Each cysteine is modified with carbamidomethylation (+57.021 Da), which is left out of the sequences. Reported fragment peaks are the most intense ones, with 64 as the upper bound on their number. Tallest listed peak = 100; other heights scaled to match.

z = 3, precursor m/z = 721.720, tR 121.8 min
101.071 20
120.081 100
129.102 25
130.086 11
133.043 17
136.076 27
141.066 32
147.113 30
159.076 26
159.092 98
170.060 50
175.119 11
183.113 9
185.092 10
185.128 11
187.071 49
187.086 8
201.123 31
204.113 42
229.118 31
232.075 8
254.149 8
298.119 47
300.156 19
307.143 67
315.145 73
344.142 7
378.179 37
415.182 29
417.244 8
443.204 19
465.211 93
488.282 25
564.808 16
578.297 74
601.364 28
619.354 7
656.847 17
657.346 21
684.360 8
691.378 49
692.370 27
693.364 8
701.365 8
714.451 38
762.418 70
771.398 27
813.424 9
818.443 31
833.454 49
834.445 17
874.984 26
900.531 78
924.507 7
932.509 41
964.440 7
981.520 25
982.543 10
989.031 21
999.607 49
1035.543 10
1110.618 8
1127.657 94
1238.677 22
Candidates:
1) ADLDLSRPLFTTAALLSACK (confident, 99%)
Formula: C95H159N25O30S | Calculated mass: 2162.1405 Da | Intensity explained: 56% | Bond coverage: 15 of 19 | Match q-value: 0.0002 | From protein: Origin recognition complex subunit 6 (Orc6, Q9WUJ8) | Protein's organism: Mus musculus
Ion assignments:
120.081 → imm F
465.211 → y4
578.297 → y5
762.418 → y7
307.143 → y2
833.454 → y8
691.378 → y6
187.071 → b2
932.509 → y17²⁺
378.179 → y3
229.118 → internal DL
201.123 → internal LS
818.443 → y15²⁺
147.113 → y1
415.182 → b4
692.370 → b13-H2O²⁺
771.398 → b7
874.984 → y16²⁺
159.076 → a2
129.102 → y1-H2O
981.520 → b9
657.346 → b12-NH3²⁺
989.031 → y18²⁺
300.156 → b3
133.043 → imm C(cam)
656.847 → b12-H2O²⁺
564.808 → b10²⁺
185.128 → internal AL
130.086 → y1-NH3
1035.543 → y10
183.113 → internal LS-H2O
701.365 → b13²⁺
232.075 → internal AC
344.142 → internal DLD

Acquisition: The sample is from Mus musculus. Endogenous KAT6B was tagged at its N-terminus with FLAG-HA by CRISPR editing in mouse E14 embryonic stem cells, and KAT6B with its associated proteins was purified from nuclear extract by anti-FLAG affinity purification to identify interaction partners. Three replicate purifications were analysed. Experimental condition: strain: E14 embryonic stem cells; material: nuclear extract; genotype: endogenous N-terminal FLAG-HA-tagged Kat6b; treatment: FLAG affinity purification, bait KAT6B; extract: anti-FLAG pull-down eluate, in-gel trypsin digest. Protein cleavage by trypsin. Instrument: Orbitrap Fusion Lumos (fragmentation by HCD).